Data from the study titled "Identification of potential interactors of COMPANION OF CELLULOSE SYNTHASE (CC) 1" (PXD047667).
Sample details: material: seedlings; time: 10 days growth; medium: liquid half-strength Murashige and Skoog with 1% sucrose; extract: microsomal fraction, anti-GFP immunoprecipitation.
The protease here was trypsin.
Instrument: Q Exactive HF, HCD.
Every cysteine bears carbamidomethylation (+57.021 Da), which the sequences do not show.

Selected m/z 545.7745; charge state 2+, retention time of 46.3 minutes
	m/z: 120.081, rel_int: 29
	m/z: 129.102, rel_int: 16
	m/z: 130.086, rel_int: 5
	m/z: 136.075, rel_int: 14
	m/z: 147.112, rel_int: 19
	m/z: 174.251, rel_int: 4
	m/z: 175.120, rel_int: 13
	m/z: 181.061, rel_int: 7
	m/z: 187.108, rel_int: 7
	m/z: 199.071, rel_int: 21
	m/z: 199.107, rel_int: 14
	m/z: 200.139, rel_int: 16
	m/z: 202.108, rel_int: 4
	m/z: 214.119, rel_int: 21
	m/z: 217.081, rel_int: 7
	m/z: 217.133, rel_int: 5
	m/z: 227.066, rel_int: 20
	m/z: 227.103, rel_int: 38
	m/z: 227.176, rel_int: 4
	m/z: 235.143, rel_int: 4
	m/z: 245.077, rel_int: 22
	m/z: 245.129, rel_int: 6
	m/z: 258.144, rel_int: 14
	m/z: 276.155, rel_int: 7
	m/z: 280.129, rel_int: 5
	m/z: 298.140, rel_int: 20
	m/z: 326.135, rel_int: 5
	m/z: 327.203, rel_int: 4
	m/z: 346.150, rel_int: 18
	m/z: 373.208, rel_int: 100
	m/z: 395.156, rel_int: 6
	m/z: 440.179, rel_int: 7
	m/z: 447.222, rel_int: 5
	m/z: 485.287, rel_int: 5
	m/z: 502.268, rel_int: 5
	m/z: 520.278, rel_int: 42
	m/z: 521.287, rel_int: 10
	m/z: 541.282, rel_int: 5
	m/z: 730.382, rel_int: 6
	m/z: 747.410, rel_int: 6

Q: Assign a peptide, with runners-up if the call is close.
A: EDVNIFPEK (secure, 99%)

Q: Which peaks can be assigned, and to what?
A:
mz,ion
147.112,y1
276.155,y2
373.208,y3
520.278,y4
747.410,y6
245.077,b2
129.102,y1-H2O
130.086,y1-NH3
258.144,y2-H2O
502.268,y4-H2O
730.382,y6-NH3
227.066,b2-H2O
326.135,b3-H2O
440.179,b4-H2O
217.081,a2
199.107,int. PE-CO
214.119,int. VN
217.133,int. FP-CO
227.103,int. PE
245.129,int. FP
327.203,int. VNI
120.081,immonium F

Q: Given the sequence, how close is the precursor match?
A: Compared with the calculated m/z (545.7744), the error amounts to +0.2 ppm.

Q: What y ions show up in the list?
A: y1, y2, y3, y4 and y6.